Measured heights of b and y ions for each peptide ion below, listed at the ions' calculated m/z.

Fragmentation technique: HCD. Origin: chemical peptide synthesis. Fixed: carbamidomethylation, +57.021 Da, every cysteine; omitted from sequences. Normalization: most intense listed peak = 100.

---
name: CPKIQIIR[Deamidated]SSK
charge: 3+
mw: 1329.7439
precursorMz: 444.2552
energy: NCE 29
mz_values: [321.177,627.328,740.412,591.346,478.262,147.113,499.270,704.430,234.145,585.864,386.186,537.338,314.168,592.826,370.710,473.290,549.310,853.496,296.177,945.573,832.489]
intensity_values: [100.0,63.0,51.0,46.0,45.0,35.0,23.0,22.0,16.0,16.0,12.0,11.0,10.0,10.0,9.0,8.0,8.0,8.0,5.0,5.0,4.0]
assignment: ["y3+","b5+","b6+","y5+","y4+","y1+","b4+","y6+","y2+","y10++","b3+","y9++","b5++","b10++","b6++","y8++","b9++","b7+","y5++","y8+","y7+"]

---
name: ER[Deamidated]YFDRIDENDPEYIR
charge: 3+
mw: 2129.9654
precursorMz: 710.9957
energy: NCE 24
mz_values: [677.362,339.184,1150.501,792.389,868.395,906.432,981.479,710.347,1035.474,434.701,727.813,288.203,175.119,451.266,575.754,548.757,1096.506,632.296,1454.618,396.698,580.309,613.278,453.719,491.243,518.241,670.299,922.926,1225.548,1263.585,922.392]
intensity_values: [100.0,39.0,32.0,28.0,28.0,27.0,21.0,20.0,15.0,14.0,13.0,10.0,9.0,9.0,8.0,7.0,7.0,6.0,6.0,5.0,5.0,5.0,4.0,4.0,4.0,4.0,4.0,4.0,4.0,3.0]
assignment: ["y5+","y5++","y9+","y6+","b6+","y7+","b7+","y11++","y8+","b6++","b11++","y2+","y1+","y3+","y9++","b8++","b8+","y10++","b11+","y6++","y4+","b9++","y7++","b7++","y8++","b10++","y14++","b9+","y10+","b14++"]

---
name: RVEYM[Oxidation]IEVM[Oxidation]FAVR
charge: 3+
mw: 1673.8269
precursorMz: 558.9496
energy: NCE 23
mz_values: [695.318,738.397,348.163,639.328,808.402,548.283,867.439,937.445,492.293,469.226,369.702,345.224,980.523,404.705,175.119,274.187,320.168,518.760,385.219,592.278,1036.513,490.765,564.283,1183.549,434.223,246.650]
intensity_values: [100.0,90.0,86.0,77.0,53.0,51.0,48.0,46.0,45.0,35.0,25.0,18.0,18.0,16.0,13.0,13.0,12.0,12.0,11.0,10.0,10.0,8.0,5.0,5.0,2.0,1.0]
assignment: ["b5+","y6+","b5++","y5+","b6+","b4+","y7+","b7+","y4+","b7++","y6++","y3+","y8+","b6++","y1+","y2+","y5++","b8++","b3+","b9++","b8+","y8++","y9++","b9+","y7++","y4++"]

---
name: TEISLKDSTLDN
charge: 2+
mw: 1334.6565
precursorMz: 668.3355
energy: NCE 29
mz_values: [231.098,992.490,1105.573,248.088,133.061,344.182,1203.610,1088.583,792.373]
intensity_values: [100.0,47.0,41.0,39.0,32.0,28.0,24.0,16.0,10.0]
assignment: ["b2+","y9+","y10+","y2+","y1+","b3+","b11+","b10+","y7+"]

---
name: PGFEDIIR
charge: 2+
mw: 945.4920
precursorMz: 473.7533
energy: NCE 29
mz_values: [849.446,792.425,155.081,645.357,516.314,401.287,175.119,546.219,302.150,288.203,431.193,659.304]
intensity_values: [100.0,35.0,31.0,27.0,17.0,11.0,10.0,9.0,8.0,3.0,3.0,2.0]
assignment: ["y7+","y6+","b2+","y5+","y4+","y3+","y1+","b5+","b3+","y2+","b4+","b6+"]

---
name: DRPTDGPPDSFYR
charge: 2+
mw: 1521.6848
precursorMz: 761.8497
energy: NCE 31
mz_values: [704.336,585.263,938.437,572.283,951.417,1053.464,1251.564,272.135,175.119,626.286,470.236,881.415,642.284,836.390,1185.517,1348.580,1038.449,338.182,784.362,1154.511,674.794]
intensity_values: [100.0,76.0,71.0,52.0,32.0,28.0,21.0,20.0,18.0,14.0,9.0,8.0,5.0,5.0,5.0,4.0,3.0,2.0,2.0,2.0,1.0]
assignment: ["y12++","b5+","y8+","y4+","b9+","y9+","y11+","b2+","y1+","y11++","b4+","y7+","b6+","b8+","b11+","b12+","b10+","y2+","y6+","y10+","b12++"]

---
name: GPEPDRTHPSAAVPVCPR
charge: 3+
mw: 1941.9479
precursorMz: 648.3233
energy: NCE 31
mz_values: [628.324,608.789,890.411,830.423,573.270,658.323,798.429,869.466,727.392,956.498,445.709,314.665,527.279,537.752,155.081,1053.551,284.124,432.202,894.944,494.236,1315.639,531.271,724.383,175.119,272.172]
intensity_values: [100.0,49.0,46.0,27.0,19.0,18.0,16.0,16.0,15.0,14.0,13.0,12.0,10.0,10.0,8.0,8.0,7.0,7.0,7.0,5.0,4.0,3.0,3.0,2.0,1.0]
assignment: ["y5+","b12++","b8+","y15++","b11++","b13++","y7+","y8+","y6+","y9+","b8++","y5++","y10++","b10++","b2+","y10+","b3+","y3+","y16++","b9++","b13+","y4+","y13++","y1+","y2+"]

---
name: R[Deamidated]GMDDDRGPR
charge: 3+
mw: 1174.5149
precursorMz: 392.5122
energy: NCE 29
mz_values: [509.722,300.664,415.691,481.211,243.151,358.178,329.193,175.119,501.209,272.172]
intensity_values: [100.0,79.0,53.0,35.0,30.0,27.0,7.0,3.0,3.0,2.0]
assignment: ["y9++","y5++","y7++","y8++","y4++","y6++","y3+","y1+","b9++","y2+"]

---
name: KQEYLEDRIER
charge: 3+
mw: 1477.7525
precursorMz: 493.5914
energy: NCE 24
mz_values: [675.836,611.807,344.690,547.285,287.177,791.393,175.119,652.828,257.161,386.203,409.212,465.754,573.347,662.351]
intensity_values: [100.0,44.0,29.0,13.0,7.0,7.0,4.0,4.0,2.0,2.0,2.0,2.0,2.0,2.0]
assignment: ["y10++","y9++","y5++","y8++","y4++","b6+","y1+","b10++","b2+","b3+","y6++","y7++","y4+","b5+"]